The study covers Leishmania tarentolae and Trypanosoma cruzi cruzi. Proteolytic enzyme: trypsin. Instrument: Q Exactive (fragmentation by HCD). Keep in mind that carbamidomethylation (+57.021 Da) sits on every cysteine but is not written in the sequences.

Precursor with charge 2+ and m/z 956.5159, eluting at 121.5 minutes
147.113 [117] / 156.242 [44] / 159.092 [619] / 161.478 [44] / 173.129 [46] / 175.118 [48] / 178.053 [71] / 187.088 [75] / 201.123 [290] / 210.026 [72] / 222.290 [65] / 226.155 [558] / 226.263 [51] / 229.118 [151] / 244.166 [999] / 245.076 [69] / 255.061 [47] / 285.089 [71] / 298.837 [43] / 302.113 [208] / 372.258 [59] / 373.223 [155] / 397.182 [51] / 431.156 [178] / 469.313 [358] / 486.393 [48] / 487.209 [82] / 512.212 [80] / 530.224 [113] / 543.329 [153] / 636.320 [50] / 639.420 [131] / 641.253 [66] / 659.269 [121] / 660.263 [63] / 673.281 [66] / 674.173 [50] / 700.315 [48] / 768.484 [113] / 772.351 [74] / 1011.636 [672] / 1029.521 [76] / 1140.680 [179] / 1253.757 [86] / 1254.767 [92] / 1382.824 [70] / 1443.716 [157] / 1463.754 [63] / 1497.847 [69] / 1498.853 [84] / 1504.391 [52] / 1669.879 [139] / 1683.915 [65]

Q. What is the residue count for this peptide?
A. 16 residues in total.

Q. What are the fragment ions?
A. 147.113 y1+ +K, 244.166 y2+ +P, 372.258 y3+ +K, 469.313 y4+ +P, 639.420 y6+ +GL, 1011.636 y9+ +PFK, 1140.680 y10+ +E, 1253.757 y11+ +L, 1497.847 y13+ +DE, 1683.915 y14+ +W, 229.118 b2+ +EV, 530.224 b4+ +WD, 659.269 b5+ +E, 772.351 b6+ +L, 1443.716 b12+, 226.155 y2-H2O+, 397.182 b3-H2O+, 512.212 b4-H2O+, 641.253 b5-H2O+, 201.123 a2+, 245.076 int. DE, 302.113 int. WD, 373.223 int. PFK, 431.156 int. WDE, 543.329 int. PFKGL, 159.092 immonium W, 1254.767 y11+ iso1, 1498.853 y13+ iso1

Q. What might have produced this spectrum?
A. EVWDELEPFKGLPKPK, secure

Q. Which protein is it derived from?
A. Uncharacterized protein (LtaPh_3629800, A0A640KV11, Leishmania tarentolae), residues 81 to 96.